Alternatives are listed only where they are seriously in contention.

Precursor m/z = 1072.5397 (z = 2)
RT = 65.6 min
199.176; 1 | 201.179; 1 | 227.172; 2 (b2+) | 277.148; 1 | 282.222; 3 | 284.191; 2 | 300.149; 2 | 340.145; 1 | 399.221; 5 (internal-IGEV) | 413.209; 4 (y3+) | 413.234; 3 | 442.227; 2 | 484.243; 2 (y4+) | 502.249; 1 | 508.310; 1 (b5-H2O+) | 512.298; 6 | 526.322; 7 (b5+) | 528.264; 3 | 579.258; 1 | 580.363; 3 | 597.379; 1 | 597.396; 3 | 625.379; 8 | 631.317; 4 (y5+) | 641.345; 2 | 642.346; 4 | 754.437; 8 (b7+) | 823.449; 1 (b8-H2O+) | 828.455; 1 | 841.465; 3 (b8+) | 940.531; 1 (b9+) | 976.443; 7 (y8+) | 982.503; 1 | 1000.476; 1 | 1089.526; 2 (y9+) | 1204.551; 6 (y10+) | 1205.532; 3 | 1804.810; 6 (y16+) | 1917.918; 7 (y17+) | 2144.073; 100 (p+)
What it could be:
1. ILIGEVESVDISEEFAHEK (prob. 0.99)
Molecular formula: C95H150N22O34 | Theoretical neutral mass: 2143.0685 Da | Mass error: -1.7 ppm | Matched intensity: 75% | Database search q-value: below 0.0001 | Stretches of unproven order: G4-E5, V6-E7, S12-E14, H17-K19

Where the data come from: Enzyme used for proteolysis: trypsin.